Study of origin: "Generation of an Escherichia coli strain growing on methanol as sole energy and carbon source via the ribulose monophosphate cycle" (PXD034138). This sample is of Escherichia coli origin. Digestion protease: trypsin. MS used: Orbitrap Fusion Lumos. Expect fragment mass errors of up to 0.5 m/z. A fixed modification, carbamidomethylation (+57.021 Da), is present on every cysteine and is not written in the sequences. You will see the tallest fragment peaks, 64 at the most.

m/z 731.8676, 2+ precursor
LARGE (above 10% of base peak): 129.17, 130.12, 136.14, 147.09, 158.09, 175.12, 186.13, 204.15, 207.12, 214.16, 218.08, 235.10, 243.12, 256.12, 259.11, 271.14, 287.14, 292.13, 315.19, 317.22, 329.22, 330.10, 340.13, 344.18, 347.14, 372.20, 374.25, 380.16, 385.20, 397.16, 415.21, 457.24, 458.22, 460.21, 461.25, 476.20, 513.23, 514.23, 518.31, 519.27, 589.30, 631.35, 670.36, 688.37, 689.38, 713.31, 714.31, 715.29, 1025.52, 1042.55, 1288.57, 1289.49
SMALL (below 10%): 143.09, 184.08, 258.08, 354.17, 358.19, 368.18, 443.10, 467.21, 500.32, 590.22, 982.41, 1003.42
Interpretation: YAGEPTRVEIGDR, probability 0.99
Elemental formula: C62H99N19O22
Calculated monoisotopic mass: 1461.7212 Da
Mass error: -0.4 ppm
Backbone bonds with an ion: 9 of 12
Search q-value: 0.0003
Protein: Acyl-[acyl-carrier-protein]--UDP-N-acetylglucosamine O-acyltransferase (lpxA, Q8X8X8)
Taxon: Escherichia coli
Precursor neutral mass: 1461.721 Da
Order taken from the database: Y1-A2, T6-R7, G11-D12
Peak identities: 175.12: y1 +R, 347.14: y3 +GD, 460.21: y4 +I, 589.30: y5 +E, 688.37: y6 +V, 1042.55: y9 +PTR, 235.10: b2 +YA, 292.13: b3 +G, 518.31: b5 +EP, 1003.42: b9, 1288.57: b12 +IGD, 158.09: y1-17, 329.22: y3-18, 670.36: y6-18, 1025.52: y9-17, 500.32: b5-18, 207.12: a2, 519.27: b5 M+1, 590.22: y5 M+1, 689.38: y6 M+1, 1289.49: b12 M+1